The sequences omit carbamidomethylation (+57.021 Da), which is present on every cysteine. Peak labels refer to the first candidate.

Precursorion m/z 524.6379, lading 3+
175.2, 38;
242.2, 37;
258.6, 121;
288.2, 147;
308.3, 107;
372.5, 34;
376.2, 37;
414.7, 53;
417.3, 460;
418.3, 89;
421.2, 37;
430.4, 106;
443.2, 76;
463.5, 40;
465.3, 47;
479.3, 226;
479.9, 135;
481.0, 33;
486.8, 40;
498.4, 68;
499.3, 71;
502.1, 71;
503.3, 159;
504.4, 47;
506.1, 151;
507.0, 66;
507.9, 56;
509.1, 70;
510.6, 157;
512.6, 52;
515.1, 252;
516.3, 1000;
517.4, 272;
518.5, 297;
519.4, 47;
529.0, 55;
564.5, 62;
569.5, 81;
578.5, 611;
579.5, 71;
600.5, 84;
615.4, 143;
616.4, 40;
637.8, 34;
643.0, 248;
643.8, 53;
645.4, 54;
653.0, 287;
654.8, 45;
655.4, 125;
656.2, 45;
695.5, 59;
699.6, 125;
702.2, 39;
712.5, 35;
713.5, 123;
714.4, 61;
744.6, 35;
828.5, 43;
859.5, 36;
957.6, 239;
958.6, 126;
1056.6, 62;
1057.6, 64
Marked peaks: 175.2: y1 +R | 288.2: y2 +L | 417.3: y3 +E | 516.3: y4 +V | 258.6: y4²⁺ | 615.4: y5 +V | 308.3: y5²⁺ | 744.6: y6 +E | 859.5: y7 +D | 430.4: y7²⁺ | 486.8: y8²⁺ +I | 600.5: b6 | 713.5: b7 +I | 828.5: b8 +D | 414.7: b8²⁺ | 957.6: b9 +E | 479.3: b9²⁺ | 1056.6: b10 +V | 578.5: b11²⁺ +V | 643.0: b12²⁺ +E | 699.6: b13²⁺ +L | 498.4: y4-H2O | 695.5: b7-H2O | 569.5: b11-H2O²⁺ | 418.3: y3 M+1 | 517.4: y4 M+1 | 616.4: y5 M+1 | 714.4: b7 M+1 | 958.6: b9 M+1
Putative peptide: KGVTLTIDEVVELR (almost certain, 99%)
Calculated mass: 1570.8930 Da; Cleavages seen: 8 of 13; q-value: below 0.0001; Protein: PC4/YdbC family ssDNA-binding protein (B2M23_20040, A0AAC9QYF4); Location: 51-64; Species: Eubacterium limosum; Observed mass: 1570.892 Da; Order taken from the database: K1-T6

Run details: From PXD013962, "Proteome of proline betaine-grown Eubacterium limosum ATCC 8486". organism=Eubacterium limosum. Sample conditions: strain: ATCC 8486; material: cells; medium: defined medium with 50 mM proline betaine; treatment: growth substrate proline betaine. The digesting enzyme was trypsin. Spectra were acquired on Orbitrap Fusion. Fragment tolerance: 0.5 m/z.